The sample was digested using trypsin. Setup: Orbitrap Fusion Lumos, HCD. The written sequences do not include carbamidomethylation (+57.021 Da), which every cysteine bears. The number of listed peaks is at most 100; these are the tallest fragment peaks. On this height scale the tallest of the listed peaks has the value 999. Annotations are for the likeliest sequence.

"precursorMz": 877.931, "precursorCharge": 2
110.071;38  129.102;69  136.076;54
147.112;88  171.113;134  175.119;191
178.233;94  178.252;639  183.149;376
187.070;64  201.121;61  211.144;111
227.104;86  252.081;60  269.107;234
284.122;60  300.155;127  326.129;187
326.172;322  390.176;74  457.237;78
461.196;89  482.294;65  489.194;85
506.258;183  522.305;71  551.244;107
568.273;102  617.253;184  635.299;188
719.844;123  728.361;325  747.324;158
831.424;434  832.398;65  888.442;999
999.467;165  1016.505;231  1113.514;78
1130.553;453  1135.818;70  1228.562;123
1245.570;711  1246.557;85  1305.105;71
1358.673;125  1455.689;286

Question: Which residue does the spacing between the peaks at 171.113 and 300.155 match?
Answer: Observed 129.042, residue mass 129.043, matched to glutamate (E).

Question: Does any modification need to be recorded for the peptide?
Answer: No, none to report.

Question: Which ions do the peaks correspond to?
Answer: 175.119 (y1 +R), 506.258 (y4 +TTE), 635.299 (y5 +E), 831.424 (y7 +PV), 888.442 (y8 +G), 1016.505 (y9 +Q), 1130.553 (y10 +N), 1245.570 (y11 +D), 1358.673 (y12 +I), 1455.689 (y13 +P), 728.361 (y13++), 171.113 (b2 +LG), 300.155 (b3 +E), 999.467 (y9-NH3), 1113.514 (y10-NH3), 1228.562 (y11-NH3), 719.844 (y13-NH3++), 183.149 (PI-CO internal), 187.070 (GE internal), 211.144 (PI internal), 227.104 (EP internal), 284.122 (GEP internal), 326.172 (PID internal), 568.273 (PIDNQ internal)

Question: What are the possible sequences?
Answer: LGEPIDNQGPVETTER [0.99]

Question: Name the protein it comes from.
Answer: ATP synthase subunit beta (atpD, Q2RFX9), residues 92 to 107; number of other genes with the same peptide: 1.

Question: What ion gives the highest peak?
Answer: m/z 888.442 is y8: the last 8 residues (GPVETTER), charge 1+.

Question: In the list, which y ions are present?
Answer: y1, y4, y5, y7, y8, y9, y10, y11, y12 and y13.